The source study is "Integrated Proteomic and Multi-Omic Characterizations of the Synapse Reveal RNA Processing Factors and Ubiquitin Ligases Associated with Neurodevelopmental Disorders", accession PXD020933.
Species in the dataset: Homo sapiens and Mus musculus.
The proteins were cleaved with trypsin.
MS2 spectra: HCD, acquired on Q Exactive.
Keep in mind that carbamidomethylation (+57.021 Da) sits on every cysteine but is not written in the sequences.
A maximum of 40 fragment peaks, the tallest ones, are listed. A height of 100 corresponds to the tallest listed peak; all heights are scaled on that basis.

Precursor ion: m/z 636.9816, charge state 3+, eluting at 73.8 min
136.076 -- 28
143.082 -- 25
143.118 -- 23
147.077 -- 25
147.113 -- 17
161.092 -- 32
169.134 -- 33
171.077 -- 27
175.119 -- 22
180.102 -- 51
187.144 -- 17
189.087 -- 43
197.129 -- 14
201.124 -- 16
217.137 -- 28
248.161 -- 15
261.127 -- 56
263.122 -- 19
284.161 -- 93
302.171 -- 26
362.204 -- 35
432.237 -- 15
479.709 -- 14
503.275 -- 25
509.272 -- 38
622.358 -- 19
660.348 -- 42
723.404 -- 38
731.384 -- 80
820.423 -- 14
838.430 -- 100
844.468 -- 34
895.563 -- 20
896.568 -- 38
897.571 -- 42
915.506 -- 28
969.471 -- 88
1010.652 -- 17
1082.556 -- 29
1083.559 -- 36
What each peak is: y1 at 175.119, y3 at 432.237, y4 at 503.275, y6 at 731.384, y7 at 844.468, y8 at 915.506, a2 at 143.118
Call: AVCM[Oxidation]LSNTTAIVEAWAR
Probability correct: 90%
Other contenders: none
Modified residues: oxidation on M4
Chemical formula: C81H133N23O26S2
Bond coverage: 6 of 16
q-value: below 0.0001
Protein match: Tubulin alpha chain-like 3 (Tubal3, Q3UX10)
Position in protein: 381-397
Neutral mass: 1907.923 Da
Probable co-eluting peptide: STLMDTLFNTK/2 at m/z 635.82, with y1 at 147.113, b2 at 189.087, y2 at 248.161, b3 at 302.171, y3 at 362.204, y4 at 509.272, y5 at 622.358, y6 at 723.404, y7 at 838.430, y8 at 969.471, y9 at 1082.556